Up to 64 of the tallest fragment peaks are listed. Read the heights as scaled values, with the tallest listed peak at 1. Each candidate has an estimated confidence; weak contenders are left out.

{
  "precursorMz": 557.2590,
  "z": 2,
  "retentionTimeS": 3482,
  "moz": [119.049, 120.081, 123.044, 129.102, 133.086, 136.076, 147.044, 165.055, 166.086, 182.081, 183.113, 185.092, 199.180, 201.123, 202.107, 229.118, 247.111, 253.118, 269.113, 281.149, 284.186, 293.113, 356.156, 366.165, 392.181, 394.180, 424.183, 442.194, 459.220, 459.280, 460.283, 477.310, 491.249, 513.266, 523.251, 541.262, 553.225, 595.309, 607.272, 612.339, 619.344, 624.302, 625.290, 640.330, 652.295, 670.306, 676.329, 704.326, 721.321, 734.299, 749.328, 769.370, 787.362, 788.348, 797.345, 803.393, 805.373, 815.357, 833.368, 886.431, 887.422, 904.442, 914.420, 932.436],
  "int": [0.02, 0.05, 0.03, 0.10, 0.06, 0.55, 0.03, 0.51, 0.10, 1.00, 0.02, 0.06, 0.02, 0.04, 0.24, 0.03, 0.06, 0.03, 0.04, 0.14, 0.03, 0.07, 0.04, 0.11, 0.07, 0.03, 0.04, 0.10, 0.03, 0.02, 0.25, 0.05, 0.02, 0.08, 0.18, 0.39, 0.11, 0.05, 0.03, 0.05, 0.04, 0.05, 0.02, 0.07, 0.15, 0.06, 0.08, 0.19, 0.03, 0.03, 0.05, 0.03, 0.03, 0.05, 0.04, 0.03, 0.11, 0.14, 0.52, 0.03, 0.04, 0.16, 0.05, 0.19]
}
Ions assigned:
182.081: y_1 +Y
281.149: y_2 +V
442.194: b_4
541.262: b_5 +V
704.326: b_6 +Y
833.368: b_7 +E
932.436: b_8 +V
392.181: y_3-H2O
424.183: b_4-H2O
523.251: b_5-H2O
815.357: b_7-H2O
914.420: b_8-H2O
513.266: a_5
676.329: a_6
805.373: a_7
904.442: a_8
201.123: int(EV-CO)
229.118: int(EV)
293.113: int(YE)
491.249: int(VYEV)
136.076: immonium Y
Top candidate: [-17.0265]-QSDKVYEVY
Conf.: 99%
Mods: cyclisation to pyroglutamate on the N-terminus
Molecular formula: C51H72N10O18
Theoretical neutral mass: 1112.5026 Da
Precursor error: +0.8 ppm
Matched intensity: 58%
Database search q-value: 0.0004
Protein: Probable C-mannosyltransferase DPY19L4 (DPY19L4, Q7Z388)
Residues whose order the peaks leave open: Q1-K4

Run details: The sample was obtained from Homo sapiens. HLA-I immunoprecipitation from isolated hepatocytes; peptides eluted with 0.15% TFA, 10 kDa filtered, C18/HLB desalted; nanoLC (50 cm C18, 2 h gradient) on Orbitrap Fusion Lumos, positive mode, DDA with HCD fragmentation. Conditions of this sample: extract: HLA-I bound peptides (immunoprecipitation). Protease treatment was omitted before the peptides were measured. Instrument = Orbitrap Fusion Lumos; fragmentation = HCD.